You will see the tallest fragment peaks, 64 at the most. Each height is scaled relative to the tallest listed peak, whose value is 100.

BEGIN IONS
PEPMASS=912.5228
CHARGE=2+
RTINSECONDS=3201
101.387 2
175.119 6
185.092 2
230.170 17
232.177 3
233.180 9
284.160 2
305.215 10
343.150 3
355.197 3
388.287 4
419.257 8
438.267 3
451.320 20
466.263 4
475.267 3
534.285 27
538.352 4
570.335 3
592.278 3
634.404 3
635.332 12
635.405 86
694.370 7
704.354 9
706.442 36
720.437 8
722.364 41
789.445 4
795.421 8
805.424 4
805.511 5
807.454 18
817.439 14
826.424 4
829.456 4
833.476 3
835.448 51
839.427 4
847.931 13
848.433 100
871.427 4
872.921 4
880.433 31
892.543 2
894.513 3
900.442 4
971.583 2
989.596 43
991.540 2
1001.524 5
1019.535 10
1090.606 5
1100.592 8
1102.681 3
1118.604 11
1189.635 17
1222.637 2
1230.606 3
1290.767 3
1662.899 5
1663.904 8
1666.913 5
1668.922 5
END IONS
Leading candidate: [+304.2071]-NDTSLPSVAPSK[+304.2071], 99%
Mods: a TMTpro tag on the N-terminus and a TMTpro tag on K12
Molecular formula: C67[13C]14H136N16[15N]4O26
Monoisotopic mass: 1823.0286 Da
Cleavages seen: 11 of 11
Neutral mass: 1823.031 Da
Residues whose order the peaks leave open: none
Fragment ions: y3 635.405; b5 835.448; y7 989.596; b4 722.364; y4 706.442; b2 534.285; y1 451.320; a5 807.454; b9 1189.635; b5-H2O 817.439; b3 635.332; b8 1118.604; tag ion 305.215; b7 1019.535; b4-H2O 704.354; b1 419.257; b8-H2O 1100.592; a4 694.370; y5 805.511; b7-H2O 1001.524; a8 1090.606; y2 538.352; internal PSVA 355.197; y8 1102.681; y10 1290.767; internal PSV 284.160; a7 991.540; internal PS 185.092; y6 892.543; y7-H2O 971.583

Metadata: Host proteins cross-linked to influenza A haemagglutinin were knocked down by siRNA in A549 cells, and the effect on the host proteome and on haemagglutinin glycosylation after infection was measured. Full proteome and glycopeptide-enriched samples were TMT-labelled, pooled and pre-fractionated before LC-MS/MS; these runs are full-proteome fractions of one TMT set. Protease: trypsin. Fragmentation type: HCD.